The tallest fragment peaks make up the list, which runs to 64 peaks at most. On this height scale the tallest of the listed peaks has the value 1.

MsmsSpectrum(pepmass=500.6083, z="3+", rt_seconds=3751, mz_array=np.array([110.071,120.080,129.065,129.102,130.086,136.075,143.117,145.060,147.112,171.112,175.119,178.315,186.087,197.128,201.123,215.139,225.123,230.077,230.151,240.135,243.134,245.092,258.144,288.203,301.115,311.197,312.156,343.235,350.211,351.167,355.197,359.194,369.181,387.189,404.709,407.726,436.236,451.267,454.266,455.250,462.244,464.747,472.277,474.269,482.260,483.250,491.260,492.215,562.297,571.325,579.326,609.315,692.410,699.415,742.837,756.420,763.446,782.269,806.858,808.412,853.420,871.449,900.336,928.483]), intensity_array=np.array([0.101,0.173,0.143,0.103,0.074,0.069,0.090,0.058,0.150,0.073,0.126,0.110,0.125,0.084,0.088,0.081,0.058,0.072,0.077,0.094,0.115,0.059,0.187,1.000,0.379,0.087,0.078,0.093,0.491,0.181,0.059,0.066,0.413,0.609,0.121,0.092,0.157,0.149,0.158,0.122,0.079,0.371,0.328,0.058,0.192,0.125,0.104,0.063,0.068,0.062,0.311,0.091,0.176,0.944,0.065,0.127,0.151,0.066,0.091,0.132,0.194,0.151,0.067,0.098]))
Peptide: PQHVFQALQYLR (confidence 99%)
Molecular formula: C70H106N20O17
Precursor error: -0.9 ppm
Bonds covered: 8 of 11
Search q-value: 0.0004
Precursor neutral mass: 1498.803 Da
Annotated peaks:
y1: 175.119
y2: 288.203
y3: 451.267
y4: 579.326
y5: 692.410
y6: 763.446
b4: 462.244
b5: 609.315
b7: 808.412
b7²⁺: 404.709
y4-NH3: 562.297
imm. H: 110.071
imm. F: 120.080
imm. Y: 136.075

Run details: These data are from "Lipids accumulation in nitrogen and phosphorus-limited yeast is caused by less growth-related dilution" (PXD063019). Organisms in this study: Yarrowia lipolytica and Rhodotorula toruloides. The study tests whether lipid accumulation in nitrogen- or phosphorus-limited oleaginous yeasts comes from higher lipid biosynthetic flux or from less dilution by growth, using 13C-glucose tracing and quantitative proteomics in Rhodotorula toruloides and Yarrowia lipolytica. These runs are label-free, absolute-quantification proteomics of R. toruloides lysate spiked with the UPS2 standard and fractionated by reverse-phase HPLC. The protease used was trypsin. Method used for fragmentation: HCD.